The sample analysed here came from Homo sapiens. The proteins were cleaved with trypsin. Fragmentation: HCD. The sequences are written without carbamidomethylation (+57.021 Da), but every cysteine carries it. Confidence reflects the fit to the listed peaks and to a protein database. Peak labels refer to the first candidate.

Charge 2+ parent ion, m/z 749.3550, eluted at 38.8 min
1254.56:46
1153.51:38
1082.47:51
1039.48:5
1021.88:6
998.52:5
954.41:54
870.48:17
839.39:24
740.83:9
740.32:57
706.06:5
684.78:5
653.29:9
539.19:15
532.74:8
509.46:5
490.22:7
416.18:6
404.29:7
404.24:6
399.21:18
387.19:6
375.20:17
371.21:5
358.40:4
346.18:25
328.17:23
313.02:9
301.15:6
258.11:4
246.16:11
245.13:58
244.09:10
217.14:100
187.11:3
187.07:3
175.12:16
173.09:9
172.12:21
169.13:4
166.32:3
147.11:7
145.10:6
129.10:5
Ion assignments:
y1 175.12
y2 246.16
y3 375.20
y4 490.22
y5 653.29
y6 740.32
y7 839.39
y8 954.41
Sequence: LLTSQ[Deamidated]DVSYDEAR (75%) or LLTSQDVSYDEAR with an M+1 precursor (25%)
Protein: Spectrin beta chain, erythrocytic (SPTB, P11277)
Position in protein: 1294-1306
Species: Homo sapiens
Precursor neutral mass: 1496.695 Da